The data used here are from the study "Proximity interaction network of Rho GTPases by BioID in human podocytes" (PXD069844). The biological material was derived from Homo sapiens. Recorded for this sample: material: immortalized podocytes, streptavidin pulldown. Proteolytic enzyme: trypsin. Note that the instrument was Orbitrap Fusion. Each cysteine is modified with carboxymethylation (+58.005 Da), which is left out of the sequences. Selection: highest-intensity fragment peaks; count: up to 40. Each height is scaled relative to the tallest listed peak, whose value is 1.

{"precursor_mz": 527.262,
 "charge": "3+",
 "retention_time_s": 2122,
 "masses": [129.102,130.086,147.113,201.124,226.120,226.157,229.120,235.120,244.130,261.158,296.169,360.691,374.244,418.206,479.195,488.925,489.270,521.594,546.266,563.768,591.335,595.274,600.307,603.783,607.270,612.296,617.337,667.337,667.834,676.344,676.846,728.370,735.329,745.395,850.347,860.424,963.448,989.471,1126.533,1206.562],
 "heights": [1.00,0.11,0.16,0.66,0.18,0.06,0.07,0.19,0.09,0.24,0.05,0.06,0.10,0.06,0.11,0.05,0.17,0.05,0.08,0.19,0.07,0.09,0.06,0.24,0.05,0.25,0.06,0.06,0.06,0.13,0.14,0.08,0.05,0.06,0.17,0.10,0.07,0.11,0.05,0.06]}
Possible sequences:
1) DLKPHEDQQDINK [very strong]
Modified residues: none
Chemical formula: C66H106N20O25
Theoretical neutral mass: 1578.7638 Da
Matched intensity: 92%
Bond coverage: 12 of 12
Protein: Erbin (ERBIN, Q96RT1)
Observed mass: 1578.764 Da
Order taken from the database: none
Fragment matches: 129.102 [y1-18] | 201.124 [a2] | 612.296 [y10^2] | 603.783 [b10^2] | 261.158 [y2] | 563.768 [y9^2] | 235.120 [int(PH)] | 489.270 [y4] | 147.113 [y1] | 676.846 [y11^2 M+1] | 676.344 [y11^2] | 479.195 [int(PHED)] | 130.086 [y1-17] | 989.471 [y8] | 374.244 [y3] | 860.424 [y7] | 595.274 [b10-17^2] | 244.130 [y2-17] | 546.266 [b9^2] | 728.370 [y6-17] | 229.120 [b2] | 963.448 [b8] | 591.335 [b5] | 226.157 [int(KP)] | 667.834 [y11-17^2] | 600.307 [y5-17] | 360.691 [b6^2] | 667.337 [y11-18^2] | 1206.562 [b10] | 745.395 [y6] | 418.206 [b7^2] | 617.337 [y5] | 488.925 [y12^3] | 1126.533 [y9] | 521.594 [precursor-17^3] | 296.169 [b5^2]